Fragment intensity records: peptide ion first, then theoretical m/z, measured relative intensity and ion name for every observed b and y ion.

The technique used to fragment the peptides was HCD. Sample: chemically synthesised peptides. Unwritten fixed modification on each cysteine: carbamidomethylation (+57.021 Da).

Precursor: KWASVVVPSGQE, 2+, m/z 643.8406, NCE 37
148.060	25	y1
276.119	11	y2
315.182	5	b2
333.140	11	y3
386.219	7	b3
420.173	12	y4
473.251	5	b4
517.225	100	y5
572.319	26	b5
671.388	54	b6
770.456	51	b7
954.541	3	b9
1011.562	3	b10

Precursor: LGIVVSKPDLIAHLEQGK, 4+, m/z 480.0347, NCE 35
147.113	33	y1
171.113	58	b2
204.134	17	y2
284.197	17	b3
332.193	14	y3
356.193	19	y6²⁺
383.265	3	b4
391.711	11	y7²⁺
407.559	8	y11³⁺
450.258	13	y12³⁺
461.235	16	y4
479.268	12	y13³⁺
504.795	14	y9²⁺
512.291	22	y14³⁺
545.314	39	y15³⁺
562.309	9	y10²⁺
574.320	29	y5
602.016	16	y17³⁺
610.835	100	y11²⁺
674.883	16	y12²⁺
711.378	27	y6
718.399	42	y13²⁺
767.933	25	y14²⁺
782.416	39	y7
817.467	18	y15²⁺
895.500	15	y8
1008.584	6	y9
1220.663	27	y11

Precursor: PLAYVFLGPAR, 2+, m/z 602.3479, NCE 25
175.119	2	y1
211.144	51	b2
282.181	47	b3
343.209	11	y3
400.230	47	y4
445.245	30	b4
513.314	19	y5
544.313	25	b5
553.821	1	y10²⁺
660.383	64	y6
691.381	15	b6
759.451	44	y7
804.465	16	b7
861.487	5	b8
922.515	50	y8
993.552	100	y9
1029.577	2	b10
1106.636	18	y10

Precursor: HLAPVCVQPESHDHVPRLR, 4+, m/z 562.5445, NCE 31
175.119	4	y1
210.124	2	b4²⁺
251.150	10	b2
259.658	3	b5²⁺
322.187	10	b3
339.673	9	b6²⁺
372.872	1	y9³⁺
389.246	6	y6²⁺
419.240	3	b4
446.759	2	y7²⁺
448.237	12	y11³⁺
515.289	2	y8²⁺
518.309	22	b5
541.357	3	y4
558.805	13	y9²⁺
623.326	6	y10²⁺
642.664	2	y16³⁺
666.343	2	y17³⁺
671.852	100	y11²⁺
678.330	22	b12²⁺
678.339	22	b6
735.882	11	y12²⁺
777.408	8	b7
777.484	7	y6
785.416	8	y13²⁺
865.431	5	y14²⁺
905.466	3	b8

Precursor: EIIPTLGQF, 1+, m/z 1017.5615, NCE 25
243.134	2	b2
294.145	1	y2
351.166	1	y3
356.218	3	b3
453.271	1	b4
464.250	3	y4
554.318	6	b5
565.298	1	y5
662.351	100	y6
667.403	7	b6
724.424	4	b7
775.435	11	y7
852.483	7	b8

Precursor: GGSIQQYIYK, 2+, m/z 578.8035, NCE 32
115.050	4	b2
147.113	31	y1
202.082	26	b3
310.176	67	y2
315.166	9	b4
421.724	6	y6²⁺
423.260	21	y3
443.225	4	b5
478.266	6	y7²⁺
521.782	1	y8²⁺
571.283	2	b6
586.324	29	y4
714.382	44	y5
734.347	3	b7
842.441	100	y6
847.431	2	b8
955.525	13	y7
1042.557	4	y8

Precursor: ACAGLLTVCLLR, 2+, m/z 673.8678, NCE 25
175.119	8	y1
232.075	43	b2
288.203	6	y2
303.112	16	b3
360.134	14	b4
401.287	5	y3
473.218	33	b5
561.318	26	y4
586.302	21	b6
638.349	9	y11²⁺
660.386	25	y5
687.349	6	b7
761.434	86	y6
786.418	1	b8
874.518	100	y7
946.448	1	b9
987.602	18	y8
1044.623	61	y9
1115.661	77	y10
1172.617	1	b11

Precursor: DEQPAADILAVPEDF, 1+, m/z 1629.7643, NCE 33
245.077	38	b2
373.135	92	b3
507.209	100	y4
541.225	41	b5
606.277	31	y5
612.262	54	b6
727.289	46	b7
840.373	99	b8
953.457	63	b9
1024.495	56	b10

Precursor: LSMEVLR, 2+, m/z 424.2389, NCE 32
175.119	21	y1
201.123	17	b2
288.203	8	y2
324.181	4	y5²⁺
387.271	24	y3
516.314	42	y4
560.275	1	b5
647.354	70	y5
734.387	100	y6

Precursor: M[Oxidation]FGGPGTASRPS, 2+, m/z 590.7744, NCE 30
106.050	1	y1
203.103	12	y2
295.111	54	b2
352.133	28	b3
359.204	5	y3
386.701	20	y8²⁺
409.154	20	b4
415.212	5	y9²⁺
443.723	2	y10²⁺
446.236	17	y4
489.727	4	b10²⁺
517.273	30	y5
538.253	1	b11²⁺
563.228	2	b6
618.321	13	y6
664.276	2	b7
675.342	13	y7
735.313	1	b8
772.395	73	y8
829.416	47	y9
886.438	100	y10
978.446	6	b10
1033.506	12	y11

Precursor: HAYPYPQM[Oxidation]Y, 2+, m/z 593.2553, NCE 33
182.081	10	y1
209.103	53	b2
235.113	3	b4²⁺
316.645	3	b5²⁺
329.117	40	y2
365.171	6	b6²⁺
372.167	62	b3
429.201	2	b7²⁺
457.175	3	y3
469.219	17	b4
502.718	3	b8²⁺
554.228	27	y4
632.283	100	b5
717.291	1	y5
729.336	3	b6
814.344	1	y6
857.394	22	b7
1004.429	2	b8

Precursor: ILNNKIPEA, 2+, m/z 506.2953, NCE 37
219.098	9	y2
227.175	35	b2
279.168	1	y5²⁺
316.150	100	y3
341.218	7	b3
393.211	1	y7²⁺
429.234	11	y4
455.261	7	b4
557.329	5	y5
583.356	54	b5
671.372	2	y6
696.440	20	b6
785.415	4	y7
898.499	1	y8
922.536	1	b8

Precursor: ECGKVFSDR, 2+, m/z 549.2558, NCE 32
175.119	60	y1
290.081	20	b2
377.178	30	y3
404.719	11	y7²⁺
484.735	50	y8²⁺
524.246	100	y4
623.315	99	y5
751.410	20	y6
808.431	70	y7
923.393	7	b8